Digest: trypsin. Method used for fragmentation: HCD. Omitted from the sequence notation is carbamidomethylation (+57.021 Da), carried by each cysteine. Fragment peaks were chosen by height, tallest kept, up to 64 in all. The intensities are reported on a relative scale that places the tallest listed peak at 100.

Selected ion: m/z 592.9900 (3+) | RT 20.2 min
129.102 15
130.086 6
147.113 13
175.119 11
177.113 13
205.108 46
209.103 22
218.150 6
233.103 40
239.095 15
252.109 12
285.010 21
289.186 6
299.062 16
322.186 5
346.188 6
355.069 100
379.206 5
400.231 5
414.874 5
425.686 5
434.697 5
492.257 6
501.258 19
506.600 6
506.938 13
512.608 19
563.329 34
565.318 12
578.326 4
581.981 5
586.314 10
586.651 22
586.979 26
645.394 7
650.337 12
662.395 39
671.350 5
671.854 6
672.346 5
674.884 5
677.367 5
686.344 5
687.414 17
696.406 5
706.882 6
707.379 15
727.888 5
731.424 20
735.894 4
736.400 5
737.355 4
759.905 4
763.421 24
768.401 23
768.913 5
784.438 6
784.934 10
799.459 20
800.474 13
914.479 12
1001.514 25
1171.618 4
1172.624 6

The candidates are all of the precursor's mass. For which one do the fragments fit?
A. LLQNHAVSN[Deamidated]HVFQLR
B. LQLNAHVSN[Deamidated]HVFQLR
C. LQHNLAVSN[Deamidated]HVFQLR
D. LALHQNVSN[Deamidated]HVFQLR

C fits best.

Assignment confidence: 0.99
Fragment matches: {"175.119": "y1", "563.329": "y4", "662.395": "y5", "799.459": "y6", "400.231": "y6²⁺", "914.479": "y7", "1001.514": "y8", "501.258": "y8²⁺", "1171.618": "y10", "586.314": "y10²⁺", "768.401": "y13²⁺", "512.608": "y13³⁺", "379.206": "b3", "677.367": "b6", "492.257": "y8-H2O²⁺", "759.905": "y13-NH3²⁺", "672.346": "b12-H2O²⁺", "586.979": "precursor-H2O³⁺", "1172.624": "y10+i"}